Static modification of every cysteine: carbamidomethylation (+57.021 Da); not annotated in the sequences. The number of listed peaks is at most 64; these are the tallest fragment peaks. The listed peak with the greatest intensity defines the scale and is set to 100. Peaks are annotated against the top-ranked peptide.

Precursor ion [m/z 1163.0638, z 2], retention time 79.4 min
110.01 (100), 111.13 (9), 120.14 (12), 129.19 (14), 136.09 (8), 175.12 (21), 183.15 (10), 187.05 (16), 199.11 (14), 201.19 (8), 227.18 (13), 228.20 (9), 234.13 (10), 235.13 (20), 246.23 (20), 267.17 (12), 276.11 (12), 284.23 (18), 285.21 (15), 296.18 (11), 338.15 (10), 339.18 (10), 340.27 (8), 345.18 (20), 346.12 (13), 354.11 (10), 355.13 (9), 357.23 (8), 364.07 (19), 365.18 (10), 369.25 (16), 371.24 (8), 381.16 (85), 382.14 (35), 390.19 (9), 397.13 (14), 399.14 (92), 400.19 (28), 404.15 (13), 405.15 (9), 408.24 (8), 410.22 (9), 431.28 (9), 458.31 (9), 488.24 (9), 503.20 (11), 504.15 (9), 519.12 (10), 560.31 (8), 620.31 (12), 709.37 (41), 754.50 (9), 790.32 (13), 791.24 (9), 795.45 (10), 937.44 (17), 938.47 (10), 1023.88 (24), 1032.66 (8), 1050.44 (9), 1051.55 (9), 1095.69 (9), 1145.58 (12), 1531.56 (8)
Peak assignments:
mz,ion
175.12,y1
246.23,y2
519.12,y5
620.31,y6
790.32,y8
937.44,y9
1050.44,y10
1032.66,y19++
399.14,b3
795.45,b7
357.23,y3-H2O
381.16,b3-H2O
234.13,a2
371.24,a3
110.01,imm(H)
120.14,imm(F)
136.09,imm(Y)
400.19,b3 isotope
938.47,y9 isotope
Leading candidate: NFHPEGLYSTEIFGLTGSEAR
Confidence: confident
Mods: none; Formula: C104H153N27O34; Theoretical neutral mass: 2324.1073 Da; Precursor mass error: +2.5 ppm; Explained intensity: 46%; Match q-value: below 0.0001; Source protein: Putative DNA-directed RNA polymerase beta subunit 4 (SPN3US_0240, G5DEY3); Location: 37-57; Taxon: Salmonella phage; Precursor neutral mass: 2324.113 Da; Order taken from the database: N1-F2, P4-L7, Y8-E11, G14-L15, G17-E19

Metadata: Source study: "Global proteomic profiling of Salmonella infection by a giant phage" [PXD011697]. Taxon: Salmonella phage SPN3US. The peptides come from proteins digested with trypsin. The peptides were measured on Orbitrap Fusion Lumos. Fragment m/z values are accurate only to about 0.5.